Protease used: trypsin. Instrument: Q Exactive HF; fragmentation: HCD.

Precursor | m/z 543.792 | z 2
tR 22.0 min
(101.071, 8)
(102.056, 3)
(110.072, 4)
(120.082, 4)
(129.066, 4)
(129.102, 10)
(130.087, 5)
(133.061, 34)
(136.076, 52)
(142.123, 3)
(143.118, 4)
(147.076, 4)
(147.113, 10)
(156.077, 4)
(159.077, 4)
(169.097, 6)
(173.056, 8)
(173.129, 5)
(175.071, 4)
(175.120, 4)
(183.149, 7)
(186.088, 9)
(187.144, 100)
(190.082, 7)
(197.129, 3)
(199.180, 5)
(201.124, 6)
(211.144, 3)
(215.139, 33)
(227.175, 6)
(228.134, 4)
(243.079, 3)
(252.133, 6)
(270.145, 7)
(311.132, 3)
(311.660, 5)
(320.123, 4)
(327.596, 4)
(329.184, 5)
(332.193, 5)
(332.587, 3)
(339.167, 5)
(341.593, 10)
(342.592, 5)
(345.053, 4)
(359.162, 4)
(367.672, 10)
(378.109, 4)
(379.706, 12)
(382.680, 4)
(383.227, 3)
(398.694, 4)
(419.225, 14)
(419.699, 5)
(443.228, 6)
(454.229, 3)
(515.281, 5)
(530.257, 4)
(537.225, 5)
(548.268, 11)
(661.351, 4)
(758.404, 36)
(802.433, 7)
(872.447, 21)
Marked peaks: y1 +K at 147.113 | y3 +GQ at 332.193 | y4 +S at 419.225 | y5 +E at 548.268 | y6 +L at 661.351 | y7 +P at 758.404 | y7++ at 379.706 | y8 +N at 872.447 | b2 +TL at 215.139 | b3 +N at 329.184 | y1-H2O at 129.102 | y1-NH3 at 130.087 | y5-H2O at 530.257 | b2-H2O at 197.129 | a2 at 187.144 | internal PL-CO at 183.149 | internal GQ at 186.088 | internal PL at 211.144 | internal LN at 228.134 | internal NPLE at 454.229 | imm Q at 101.071 | imm E at 102.056
Leading candidate: TLNPLESGQK
Match probability: 99%
Also possible: none found
Elemental formula: C46H79N13O17
Calculated mass: 1085.5717 Da
Bond coverage: 7 of 9
Neutral mass: 1085.569 Da